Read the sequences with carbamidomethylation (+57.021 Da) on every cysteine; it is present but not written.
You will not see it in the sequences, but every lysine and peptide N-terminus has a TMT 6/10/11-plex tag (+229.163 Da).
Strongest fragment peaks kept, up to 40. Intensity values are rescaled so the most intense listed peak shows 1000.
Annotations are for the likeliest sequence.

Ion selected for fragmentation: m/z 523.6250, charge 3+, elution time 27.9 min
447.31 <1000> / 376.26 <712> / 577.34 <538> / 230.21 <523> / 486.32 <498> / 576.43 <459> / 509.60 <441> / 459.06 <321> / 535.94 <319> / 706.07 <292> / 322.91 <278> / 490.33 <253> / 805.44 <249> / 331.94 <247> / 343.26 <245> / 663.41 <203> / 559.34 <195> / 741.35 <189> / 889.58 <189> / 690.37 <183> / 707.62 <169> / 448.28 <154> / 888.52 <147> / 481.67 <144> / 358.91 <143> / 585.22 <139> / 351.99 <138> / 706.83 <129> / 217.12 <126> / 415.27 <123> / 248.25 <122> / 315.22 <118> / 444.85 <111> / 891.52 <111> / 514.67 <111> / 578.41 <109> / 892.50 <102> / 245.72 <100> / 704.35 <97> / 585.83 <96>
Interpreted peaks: 376.26 = y1 +K, 447.31 = y2 +A, 576.43 = y3 +E, 663.41 = y4 +S, 343.26 = b1 +I, 490.33 = b2 +M(+15.99), 577.34 = b3 +S, 690.37 = b4 +I, 805.44 = b5 +D, 888.52 = b6-H2O, 444.85 = b6-H2O^2, 315.22 = a1, 559.34 = b3-H2O or y3-NH3, 448.28 = y2 13C, 578.41 = b3 13C
Plausible peptides: {"IM(+15.99)SIDTSEAK": "99%"}
PTMs: oxidation on M2
Monoisotopic mass: 1567.8533 Da
Error: -0.1 ppm
Matched intensity: 48%
Cleavages seen: 9 of 9
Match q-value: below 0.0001
Organism: Mus musculus

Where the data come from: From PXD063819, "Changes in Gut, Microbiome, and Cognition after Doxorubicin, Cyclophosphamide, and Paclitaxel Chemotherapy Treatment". The sample analysed here came from Mus musculus. Protease: trypsin. MS used: Orbitrap Eclipse. Fragments were measured at unit resolution, so match them within 0.5 m/z.